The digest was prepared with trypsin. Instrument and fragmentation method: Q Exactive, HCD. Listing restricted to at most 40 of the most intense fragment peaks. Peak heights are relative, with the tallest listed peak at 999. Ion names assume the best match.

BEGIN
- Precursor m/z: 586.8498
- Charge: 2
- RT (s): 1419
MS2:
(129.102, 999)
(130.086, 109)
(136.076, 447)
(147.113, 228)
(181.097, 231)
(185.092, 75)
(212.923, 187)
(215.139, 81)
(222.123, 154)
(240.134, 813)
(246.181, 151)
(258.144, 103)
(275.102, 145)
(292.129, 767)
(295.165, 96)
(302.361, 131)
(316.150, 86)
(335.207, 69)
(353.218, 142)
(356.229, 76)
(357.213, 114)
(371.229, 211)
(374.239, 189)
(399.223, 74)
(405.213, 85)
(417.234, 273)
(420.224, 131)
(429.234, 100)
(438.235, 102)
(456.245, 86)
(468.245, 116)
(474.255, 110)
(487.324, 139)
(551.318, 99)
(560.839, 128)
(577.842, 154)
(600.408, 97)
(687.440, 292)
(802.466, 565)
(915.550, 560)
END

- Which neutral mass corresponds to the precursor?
  The neutral mass is 1171.685 Da, from (m/z − 1.00728) × 2.

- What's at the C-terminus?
  Lysine [K].

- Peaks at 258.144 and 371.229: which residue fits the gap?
  A gap of 113.085 fits leucine or isoleucine (L/I), residue mass 113.084.

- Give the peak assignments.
  y1 +K (147.113), y2 +V (246.181), y3 +Q (374.239), y4 +I (487.324), y5 +L (600.408), y6 +S (687.440), y7 +D (802.466), y8 +I (915.550), b2 +EK (258.144), b3 +I (371.229), y1-H2O (129.102), y1-NH3 (130.086), y3-H2O (356.229), y3-NH3 (357.213), b2-H2O (240.134), b3-H2O (353.218), b4-H2O (468.245), precursor-H2O 2+ (577.842), int. IDS (316.150), int. IDSL (429.234)

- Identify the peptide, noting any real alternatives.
  EKIDSLIQVK, 99%

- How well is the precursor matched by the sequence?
  The m/z should be 586.8479 in theory, so the error is +3.2 ppm.

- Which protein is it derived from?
  Outer membrane protein assembly factor BamA (yaeT, A0A378K4Y5), residues 304 to 313 (shared; other genes: 2).

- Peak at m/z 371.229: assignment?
  Peak at m/z 371.229, assigned b3: the first 3 residues (EKI), charge 1+.